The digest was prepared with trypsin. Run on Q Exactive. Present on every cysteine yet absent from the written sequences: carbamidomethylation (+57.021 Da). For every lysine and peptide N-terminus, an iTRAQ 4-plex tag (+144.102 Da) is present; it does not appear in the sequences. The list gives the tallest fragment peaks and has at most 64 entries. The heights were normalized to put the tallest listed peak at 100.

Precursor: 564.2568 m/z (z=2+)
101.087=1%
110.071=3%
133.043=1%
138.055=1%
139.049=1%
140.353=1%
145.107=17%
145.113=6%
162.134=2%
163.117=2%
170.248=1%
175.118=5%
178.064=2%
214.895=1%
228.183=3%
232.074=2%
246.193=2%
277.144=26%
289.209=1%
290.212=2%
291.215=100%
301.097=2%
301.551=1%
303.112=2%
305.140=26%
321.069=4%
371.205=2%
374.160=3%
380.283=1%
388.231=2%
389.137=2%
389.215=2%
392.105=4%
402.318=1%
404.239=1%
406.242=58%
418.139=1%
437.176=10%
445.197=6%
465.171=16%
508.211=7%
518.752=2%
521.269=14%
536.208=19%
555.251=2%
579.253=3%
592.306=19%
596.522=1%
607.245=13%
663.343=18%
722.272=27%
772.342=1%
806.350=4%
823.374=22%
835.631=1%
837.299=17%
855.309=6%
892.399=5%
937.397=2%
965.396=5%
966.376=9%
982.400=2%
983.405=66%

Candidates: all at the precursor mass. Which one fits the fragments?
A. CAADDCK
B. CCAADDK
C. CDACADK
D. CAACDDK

Answer B: CCAADDK.

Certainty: 99%
Identified fragments: y1 +K = 291.215, y2 +D = 406.242, y3 +D = 521.269, y4 +A = 592.306, y5 +A = 663.343, y6 +C = 823.374, b1 +C = 305.140, b2 +C = 465.171, b3 +A = 536.208, b4 +A = 607.245, b5 +D = 722.272, b6 +D = 837.299, y2-H2O = 388.231, y2-NH3 = 389.215, y6-NH3 = 806.350, a1 = 277.144, a2 = 437.176, a3 = 508.211, a4 = 579.253, prec-H2O^2 = 555.251, CA internal = 232.074, CAA internal = 303.112, CAAD internal = 418.139, imm C(cam) = 133.043